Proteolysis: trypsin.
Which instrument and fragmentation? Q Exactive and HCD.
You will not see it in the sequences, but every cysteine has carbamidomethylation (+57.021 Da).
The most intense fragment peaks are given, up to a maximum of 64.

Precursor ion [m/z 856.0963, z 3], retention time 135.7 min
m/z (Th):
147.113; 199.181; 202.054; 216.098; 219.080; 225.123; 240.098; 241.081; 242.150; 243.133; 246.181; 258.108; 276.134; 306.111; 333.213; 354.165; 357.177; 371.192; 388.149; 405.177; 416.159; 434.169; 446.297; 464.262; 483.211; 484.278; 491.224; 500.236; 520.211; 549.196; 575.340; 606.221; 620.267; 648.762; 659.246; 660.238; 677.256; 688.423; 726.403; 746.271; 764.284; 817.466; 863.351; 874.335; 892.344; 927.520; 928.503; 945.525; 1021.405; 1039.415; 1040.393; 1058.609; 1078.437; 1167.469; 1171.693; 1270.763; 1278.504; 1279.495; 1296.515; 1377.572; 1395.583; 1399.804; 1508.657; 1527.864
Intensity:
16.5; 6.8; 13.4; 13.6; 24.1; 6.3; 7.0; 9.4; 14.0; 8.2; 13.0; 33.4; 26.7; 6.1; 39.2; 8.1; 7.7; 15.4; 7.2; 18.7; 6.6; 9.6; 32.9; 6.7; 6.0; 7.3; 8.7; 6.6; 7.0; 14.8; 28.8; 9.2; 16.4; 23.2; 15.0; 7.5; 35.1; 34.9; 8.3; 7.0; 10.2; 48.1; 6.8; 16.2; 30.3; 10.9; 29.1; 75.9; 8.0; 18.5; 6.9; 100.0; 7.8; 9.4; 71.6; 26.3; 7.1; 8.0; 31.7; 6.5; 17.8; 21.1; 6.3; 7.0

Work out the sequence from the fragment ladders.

Precursor at m/z 856.0963 and 3+, hence neutral mass 2565.267 Da.

y ions, from the C-terminus, starting at water plus a proton (19.018):
y1 147.113: +128.095 = K
y2 246.181: +99.068 = V
y3 333.213: +87.032 = S
y4 446.297: +113.084 = L/I
y5 575.340: +129.043 = E
y6 688.423: +113.083 = L/I
y7 817.466: +129.043 = E
y8 945.525: +128.059 = Q
y9 1058.609: +113.084 = L/I
y10 1171.693: +113.084 = L/I
y11 1270.763: +99.070 = V
y12 1399.804: +129.041 = E
y13 1527.864: +128.060 = Q
Intact peptide (MH+) less the final y ion: 1038.41 = a gap that this step does not resolve

The b series goes from the N-terminus, and its starting value is a proton (1.007):
b2 219.080: +218.073 = a gap (could be A + M(+15.99), or M + S, in either order)
b3 306.111: +87.031 = S
b4 434.169: +128.058 = Q
b5 549.196: +115.027 = D
b6 606.221: +57.025 = G
b7 677.256: +71.035 = A
b8 764.284: +87.028 = S
b9 892.344: +128.060 = Q
b10 1039.415: +147.071 = F
b11 1167.469: +128.054 = Q
b12 1296.515: +129.046 = E
b13 1395.583: +99.068 = V
b14 1508.657: +113.074 = L/I

Result: <gap 218.073>SQDGASQFQEVLLQELELSVK, incomplete where a mass is shown. L is written for L/I.

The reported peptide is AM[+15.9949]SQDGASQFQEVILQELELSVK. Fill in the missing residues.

AM[+15.9949] weighs 218.073, for the gap of 218.073.
Calculated mass 2565.263 Da; observed 2565.267 Da.

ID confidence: confident
Fragment annotation:
y9+: 1058.609
y8+: 945.525
y10+: 1171.693
y7+: 817.466
y3+: 333.213
b7+: 677.256
y6+: 688.423
int QE: 258.108
y4+: 446.297
b12+: 1296.515
b9+: 892.344
y8-NH3+: 928.503
y5+: 575.340
int QF: 276.134
y11+: 1270.763
b2+: 219.080
y12+: 1399.804
int FQE: 405.177
b10+: 1039.415
b13+: 1395.583
y1+: 147.113
b9-H2O+: 874.335
int LQE: 371.192
b7-H2O+: 659.246
b5+: 549.196
int LQ: 242.150
int SQ: 216.098
y2+: 246.181
y8-H2O+: 927.520
b8+: 764.284
b4+: 434.169
b11+: 1167.469
b6+: 606.221
int SQFQ: 491.224
int EL: 243.133
b12-NH3+: 1279.495
b10-H2O+: 1021.405
int QEV: 357.177
int ILQE: 484.278
int SQDG: 388.149
b12-H2O+: 1278.504
b8-H2O+: 746.271
int QE-H2O: 240.098
y13+: 1527.864
y8-H2O++: 464.262
int QELE: 500.236
b4-H2O+: 416.159
b13-H2O+: 1377.572
int EL-H2O: 225.123
b14+: 1508.657
b3+: 306.111